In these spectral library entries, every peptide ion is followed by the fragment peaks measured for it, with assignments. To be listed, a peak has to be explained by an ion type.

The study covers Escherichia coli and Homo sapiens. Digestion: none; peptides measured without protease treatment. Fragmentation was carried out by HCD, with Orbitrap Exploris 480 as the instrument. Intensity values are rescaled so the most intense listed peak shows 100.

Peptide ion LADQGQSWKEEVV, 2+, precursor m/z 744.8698
1272.588/100 [b11] 157.134/99 [a2] 185.129/99 [b2] 217.155/62 [y2] 1061.525/53 [y9] 300.156/51 [b3] 603.336/50 [y5] 244.093/49 [internal DQ]
876.447/37 [y7] 486.255/37 [internal KEEV] 1143.543/34 [b10] 118.086/28 [y1] 1304.613/28 [y11] 636.797/27 [b11(2+)] 572.275/27 [b10(2+)] 789.414/26 [y6]
428.213/24 [b4] 613.295/24 [b6] 886.406/21 [b8] 259.092/20 [internal EE] 387.189/20 [internal KEE] 159.092/19 [imm W] 315.131/17 [internal ADQ] 273.120/16 [internal GQS]
868.395/15 [b8-H2O] 358.160/15 [internal EEV] 485.236/15 [b5] 1172.562/15 [y10-NH3] 1255.560/14 [b11-NH3] 531.254/14 [internal SWKE] 301.115/14 [internal DQG] 1125.528/14 [b10-H2O]
627.788/14 [b11-H2O(2+)]
How sure: secure, 99%